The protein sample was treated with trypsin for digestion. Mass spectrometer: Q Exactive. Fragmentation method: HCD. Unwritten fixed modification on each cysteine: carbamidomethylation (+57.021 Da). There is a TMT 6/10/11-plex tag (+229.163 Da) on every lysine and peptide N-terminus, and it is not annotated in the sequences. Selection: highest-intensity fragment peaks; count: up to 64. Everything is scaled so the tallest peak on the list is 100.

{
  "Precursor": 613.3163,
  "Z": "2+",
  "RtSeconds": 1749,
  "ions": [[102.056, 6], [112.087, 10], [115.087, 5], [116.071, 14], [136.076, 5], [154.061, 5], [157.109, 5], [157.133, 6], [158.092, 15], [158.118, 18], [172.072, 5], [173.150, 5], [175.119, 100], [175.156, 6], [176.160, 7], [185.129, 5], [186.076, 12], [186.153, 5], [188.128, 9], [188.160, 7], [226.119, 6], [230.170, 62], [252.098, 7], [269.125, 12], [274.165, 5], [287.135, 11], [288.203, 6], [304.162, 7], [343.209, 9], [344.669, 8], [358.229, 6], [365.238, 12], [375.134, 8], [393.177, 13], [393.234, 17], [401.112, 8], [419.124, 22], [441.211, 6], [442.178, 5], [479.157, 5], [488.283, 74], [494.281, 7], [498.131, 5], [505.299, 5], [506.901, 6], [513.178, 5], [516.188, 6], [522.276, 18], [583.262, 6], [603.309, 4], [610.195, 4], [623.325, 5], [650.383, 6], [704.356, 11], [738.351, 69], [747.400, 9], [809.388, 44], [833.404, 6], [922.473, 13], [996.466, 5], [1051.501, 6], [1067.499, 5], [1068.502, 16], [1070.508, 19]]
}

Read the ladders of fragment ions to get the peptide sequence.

A precursor at m/z 613.3163 with charge 2+ means a neutral mass of 1224.618 Da.

y fragments, read from the C-terminus, starting with one water and one proton (19.018):
y1 175.119: +156.101 = R
y2 304.162: +129.043 = a gap consistent with E
y4 488.283: +184.121 = tentatively A + L/I, order unknown
y5 603.309: +115.026 = D
y6 704.356: +101.047 = T
y7 833.404: +129.048 = E
From: last y ion; to: whole peptide (MH+); difference: 392.22 = Y with the terminal +229.16

b series read N-terminus first; origin at a proton (1.007):
b1 393.234: +392.227 = Y with the terminal +229.16
b2 522.276: +129.042 = E
b3 623.325: +101.049 = T
b4 738.351: +115.026 = D
b5 809.388: +71.037 = A
b6 922.473: +113.085 = L/I
Gap between the last b ion and the whole peptide (MH+, less water): 285.14 = tentatively E + R, or V + W, order unknown

Combined: YETDAL<gap 129.043>R. These steps give only the mass of each gap. I and L are not distinguished.

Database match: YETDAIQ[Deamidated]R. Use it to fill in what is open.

The gap of 129.043 is Q[Deamidated], calculated 129.043.
Whole peptide: calculated 1224.619 Da, measured 1224.618.

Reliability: 99%
Ion assignments: 175.12 -> y1, 304.16 -> y2, 488.28 -> y4, 603.31 -> y5, 704.36 -> y6, 833.40 -> y7, 393.23 -> b1, 522.28 -> b2, 623.33 -> b3, 738.35 -> b4, 809.39 -> b5, 922.47 -> b6, 157.11 -> y1-H2O, 158.09 -> y1-NH3, 287.14 -> y2-NH3, 365.24 -> a1, 494.28 -> a2, 157.13 -> internal AI-CO, 185.13 -> internal AI, 102.06 -> E immonium, 112.09 -> R-NH3 immonium, 136.08 -> Y immonium, 230.17 -> whole tag